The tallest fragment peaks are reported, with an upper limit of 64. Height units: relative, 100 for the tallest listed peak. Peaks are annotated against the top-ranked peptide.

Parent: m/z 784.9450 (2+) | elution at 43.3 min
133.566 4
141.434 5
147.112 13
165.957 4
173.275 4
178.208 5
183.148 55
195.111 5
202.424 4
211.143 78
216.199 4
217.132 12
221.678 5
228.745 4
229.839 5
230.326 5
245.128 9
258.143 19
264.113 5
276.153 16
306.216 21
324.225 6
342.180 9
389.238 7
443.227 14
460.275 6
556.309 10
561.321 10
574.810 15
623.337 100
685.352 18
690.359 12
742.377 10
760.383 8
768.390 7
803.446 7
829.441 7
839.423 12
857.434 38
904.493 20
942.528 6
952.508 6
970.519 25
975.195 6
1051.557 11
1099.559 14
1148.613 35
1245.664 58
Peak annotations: y1 at 147.112, y2 at 276.153, y3 at 389.238, y4 at 460.275, y5 at 561.321, y6 at 690.359, y7 at 803.446, y8 at 904.493, y9 at 1051.557, y10 at 1148.613, y10^2 at 574.810, y11 at 1245.664, y11^2 at 623.337, b2 at 211.143, b3 at 324.225, y2-H2O at 258.143, b3-H2O at 306.216, a2 at 183.148, PP internal at 195.111, PF-CO internal at 217.132, PF internal at 245.128, PPF internal at 342.180, PPFT internal at 443.227, PPFTL internal at 556.309, PPFTLE internal at 685.352
Suggested sequence: LPLPPFTLETAIEK (confidence 99%)
Molecular formula: C75H121N15O21
Monoisotopic mass: 1567.8861 Da
From protein: Nuclear transport factor 2 family protein (Fjoh_2964, A5FFN8)
Location: 5-18

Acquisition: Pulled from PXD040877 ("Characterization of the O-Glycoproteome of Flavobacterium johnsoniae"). The sample comes from Flavobacterium johnsoniae UW101. Sample conditions: strain: UW101; material: soluble fraction; extract: SDS-PAGE gel bands, trypsin digest. The proteins underwent trypsin digestion. Instrument | Orbitrap Fusion Lumos.